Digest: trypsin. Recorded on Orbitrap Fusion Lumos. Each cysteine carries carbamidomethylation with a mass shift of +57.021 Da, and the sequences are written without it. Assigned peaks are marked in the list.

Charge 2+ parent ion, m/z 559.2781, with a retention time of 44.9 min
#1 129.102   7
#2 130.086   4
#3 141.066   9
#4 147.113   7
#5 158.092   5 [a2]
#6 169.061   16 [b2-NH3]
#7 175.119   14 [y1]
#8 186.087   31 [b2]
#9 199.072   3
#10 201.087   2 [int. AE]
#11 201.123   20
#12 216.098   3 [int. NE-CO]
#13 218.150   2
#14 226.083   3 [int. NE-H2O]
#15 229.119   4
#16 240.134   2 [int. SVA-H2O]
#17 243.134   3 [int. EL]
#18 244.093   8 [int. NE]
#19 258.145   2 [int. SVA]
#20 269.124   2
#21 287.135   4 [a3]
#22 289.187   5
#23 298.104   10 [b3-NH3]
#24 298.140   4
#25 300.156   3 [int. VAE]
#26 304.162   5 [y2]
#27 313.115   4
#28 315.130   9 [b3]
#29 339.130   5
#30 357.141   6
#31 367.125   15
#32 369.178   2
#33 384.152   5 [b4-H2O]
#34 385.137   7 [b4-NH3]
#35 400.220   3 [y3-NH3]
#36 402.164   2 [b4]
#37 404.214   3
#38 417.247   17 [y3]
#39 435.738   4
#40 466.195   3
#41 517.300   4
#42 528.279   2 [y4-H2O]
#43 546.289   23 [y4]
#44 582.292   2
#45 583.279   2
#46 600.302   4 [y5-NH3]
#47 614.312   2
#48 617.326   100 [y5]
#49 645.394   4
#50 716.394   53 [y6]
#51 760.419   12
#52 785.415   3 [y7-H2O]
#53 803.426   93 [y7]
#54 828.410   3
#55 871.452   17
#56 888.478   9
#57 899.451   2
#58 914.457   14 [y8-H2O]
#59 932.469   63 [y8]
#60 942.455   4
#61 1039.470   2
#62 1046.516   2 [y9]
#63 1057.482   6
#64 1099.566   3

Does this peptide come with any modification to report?
None to report.

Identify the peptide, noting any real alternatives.
ANESVAELER
Assignment confidence: firm
Likely co-fragmented peptide: DLQDKLDAAK, charge 2, m/z 558.80; its peaks: 147.113: y1, 218.150: y2, 229.119: b2, 289.187: y3, 404.214: y4, 517.300: y5, 645.394: y6, 760.419: y7, 828.410: b7, 888.478: y8, 899.451: b8